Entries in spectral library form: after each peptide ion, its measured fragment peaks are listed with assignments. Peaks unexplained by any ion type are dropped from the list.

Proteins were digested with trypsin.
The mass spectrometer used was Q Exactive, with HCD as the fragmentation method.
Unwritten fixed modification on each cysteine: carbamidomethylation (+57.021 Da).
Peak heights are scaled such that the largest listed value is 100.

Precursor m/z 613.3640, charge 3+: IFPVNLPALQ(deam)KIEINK
129.102 <26> y(1)-H2O+
147.113 <18> y(1)+
233.164 <65> a(2)+
261.157 <23> b(2)+
311.171 <78> internal PVN
424.255 <22> internal PVNL
526.649 <20> y(14)+++
526.979 <29> y(14)+++ 13C
577.844 <80> y(10)++
592.345 <30> internal PVNLPA
616.366 <26> y(5)+
634.379 <22> y(11)++
691.402 <27> y(12)++
873.504 <19> y(7)+
986.596 <19> y(8)+
1137.639 <20> y(10)-NH3+
1154.669 <100> y(10)+
Certainty: fairly confident

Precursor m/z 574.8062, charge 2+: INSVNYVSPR
86.097 <100> imm L/I
136.076 <12> imm Y
174.088 <6> internal NS-CO
175.119 <9> y(1)+
200.139 <7> a(2)+
202.082 <8> internal NS
211.107 <11> b(2)-NH3+
228.134 <25> b(2)+
272.173 <10> y(2)+
297.156 <12> b(3)-H2O+
315.167 <12> b(3)+
359.204 <17> y(3)+
458.271 <14> y(4)+
621.336 <20> y(5)+
718.344 <7> y(6)-NH3+
735.377 <68> y(6)+
834.452 <18> y(7)+
921.481 <52> y(8)+
1035.526 <20> y(9)+
Certainty: confident

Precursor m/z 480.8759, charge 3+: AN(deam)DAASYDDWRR
136.075 <97> imm Y
159.076 <88> a(2)+
175.119 <88> y(1)+
187.071 <94> b(2)+
230.115 <17> internal AAS
258.108 <26> internal DAA
259.153 <79> y(3)++
302.098 <41> b(3)+
316.666 <47> y(4)++
455.711 <18> y(6)++
499.229 <58> y(7)++
500.271 <15> y(3)-NH3+
517.300 <25> y(3)+
525.740 <15> y(8)-H2O++
534.746 <72> y(8)++
570.264 <56> y(9)++
570.768 <69> y(9)++ 13C
615.301 <15> y(4)-NH3+
627.775 <100> y(10)++
685.294 <67> y(11)++
730.326 <24> y(5)-NH3+
893.389 <22> y(6)-NH3+
980.417 <31> y(7)-NH3+
Certainty: confident

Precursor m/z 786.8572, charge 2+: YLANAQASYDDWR
136.075 <74> imm Y
175.119 <21> y(1)+
186.086 <13> internal AN
249.160 <84> a(2)+
257.123 <16> internal ANA
277.153 <56> b(2)+
361.196 <100> y(2)+
841.344 <44> y(6)+
912.380 <75> y(7)+
1040.438 <45> y(8)+
1111.472 <60> y(9)+
1296.561 <45> y(11)+
1297.558 <58> y(11)+ 13C
Certainty: confident